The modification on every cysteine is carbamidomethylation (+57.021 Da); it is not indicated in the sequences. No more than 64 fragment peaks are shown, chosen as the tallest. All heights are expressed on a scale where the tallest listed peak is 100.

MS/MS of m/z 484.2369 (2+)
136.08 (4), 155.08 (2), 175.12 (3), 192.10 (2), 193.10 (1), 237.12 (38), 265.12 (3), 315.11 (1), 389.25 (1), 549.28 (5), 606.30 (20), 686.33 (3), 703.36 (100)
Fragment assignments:
| m/z | ion |
|---|---|
| 175.12 | y1 |
| 389.25 | y3 |
| 549.28 | y4 |
| 606.30 | y5 |
| 703.36 | y6 |
| 265.12 | b2 |
| 686.33 | y6-17 |
| 237.12 | a2 |
| 155.08 | internal PG |
| 315.11 | internal PGC |
| 136.08 | Y immonium |
Match: TYPGCTIR
Confidence in the match: 99%
PTMs: only the fixed ones; Chemical formula: C41H66N12O13S; Share of listed intensity explained: 98%; Bond coverage: 5 of 7; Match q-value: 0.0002; Stretches of unproven order: T1-Y2, T6-I7

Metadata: The study covers Spodoptera frugiperda and Trichoplusia ni. Sample conditions: strain: High Five; material: cells; extract: tryptic peptides, high pH reversed-phase prefractionated; method: MaxQuant Andromeda peak list, HCD FTMS. Digest: trypsin. Fragment m/z values are singly charged equivalents where a charge could be assigned, and as recorded otherwise.